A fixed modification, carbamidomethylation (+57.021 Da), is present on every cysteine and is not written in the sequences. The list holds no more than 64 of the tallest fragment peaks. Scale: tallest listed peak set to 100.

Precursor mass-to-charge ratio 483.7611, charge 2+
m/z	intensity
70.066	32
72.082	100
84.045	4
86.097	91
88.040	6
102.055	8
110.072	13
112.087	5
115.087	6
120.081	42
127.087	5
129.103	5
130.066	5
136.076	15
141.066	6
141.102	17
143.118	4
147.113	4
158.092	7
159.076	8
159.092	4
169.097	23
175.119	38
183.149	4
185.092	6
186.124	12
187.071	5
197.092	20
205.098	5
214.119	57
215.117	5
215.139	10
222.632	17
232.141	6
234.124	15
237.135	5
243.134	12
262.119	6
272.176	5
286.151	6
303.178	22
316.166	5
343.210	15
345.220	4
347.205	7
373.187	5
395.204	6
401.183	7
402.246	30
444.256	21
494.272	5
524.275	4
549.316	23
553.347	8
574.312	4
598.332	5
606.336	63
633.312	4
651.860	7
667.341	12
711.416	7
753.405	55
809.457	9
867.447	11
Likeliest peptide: VNFGFVAGR
Conf.: 0.99
Not ruled out: nothing close
Elemental formula: C45H67N13O11
Mass error: -0.7 ppm
Share of listed intensity explained: 54%
Backbone bonds with an ion: 8 of 8
Protein: Succinate dehydrogenase hydrophobic membrane anchor protein (sdhD, Q0RRG8)
Precursor neutral mass: 965.508 Da
Stretches of unproven order: none
Interpreted peaks: 72.08 imm(V), 606.34 y6, 214.12 b2, 753.41 y7, 120.08 imm(F), 175.12 y1, 402.25 y4, 549.32 y5, 303.18 y3, 197.09 b2-NH3, 234.12 int NF-CO, 186.12 a2, 867.45 y8, 158.09 y1-NH3, 401.18 b4-NH3, 232.14 y2, 262.12 int NF, 286.15 y3-NH3, 112.09 imm(R-NH3), 205.10 int FG

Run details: The origin of the sample is Frankia alni ACN14a. Sample conditions: strain: ACN14a. The peptides result from digestion with trypsin. MS/MS acquired on Q Exactive.